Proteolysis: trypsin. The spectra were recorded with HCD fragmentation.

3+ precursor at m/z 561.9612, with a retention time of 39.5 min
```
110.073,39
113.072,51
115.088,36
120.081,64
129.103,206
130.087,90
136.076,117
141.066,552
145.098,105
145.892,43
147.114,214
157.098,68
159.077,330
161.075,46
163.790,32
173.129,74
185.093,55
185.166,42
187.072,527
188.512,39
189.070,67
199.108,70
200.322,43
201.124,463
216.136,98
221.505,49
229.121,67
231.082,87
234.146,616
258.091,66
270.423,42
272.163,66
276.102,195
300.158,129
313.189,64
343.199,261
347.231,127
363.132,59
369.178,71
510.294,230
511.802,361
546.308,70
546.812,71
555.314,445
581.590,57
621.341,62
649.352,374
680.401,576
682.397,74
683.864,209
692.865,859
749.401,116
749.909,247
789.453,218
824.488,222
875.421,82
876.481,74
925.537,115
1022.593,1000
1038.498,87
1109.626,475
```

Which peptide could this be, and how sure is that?
ADLSGMSP[Oxidation]TKGLYLSK 98%

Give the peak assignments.
- y1-H2O+, 129.10
- y1-NH3+, 130.09
- Imm-Y, 136.08
- y1+, 147.11
- a2+, 159.08
- GM-CO internal, 161.08
- LS-CO internal, 173.13
- b2+, 187.07
- GM internal, 189.07
- LS internal, 201.12
- y2-H2O+, 216.14
- DL internal, 229.12
- y2+, 234.15
- SGM-H2O internal, 258.09
- a3+, 272.16
- SGM internal, 276.10
- b3+, 300.16
- P[Oxidation]TK internal, 343.20
- y3+, 347.23
- b4-H2O+, 369.18
- y4+, 510.29
- y9++, 511.80
- y10-H2O++, 546.31
- y10-H2O++ isotope, 546.81
- y10++, 555.31
- y12++, 649.35
- y6+, 680.40
- y13-H2O++, 683.86
- y13++, 692.87
- y14++, 749.40
- y9+, 1022.59
- y10+, 1109.63

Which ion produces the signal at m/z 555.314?
At m/z 555.314 the ion is y10++, which denotes the last 10 residues (SPTKGLYLSK), charge 2+.

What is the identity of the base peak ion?
Ion: y9+. m/z: 1022.593. Corresponds to the last 9 residues (PTKGLYLSK), charge 1+.

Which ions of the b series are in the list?
b2 and b3.

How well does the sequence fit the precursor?
Expected m/z 561.9589; deviation +4.1 ppm.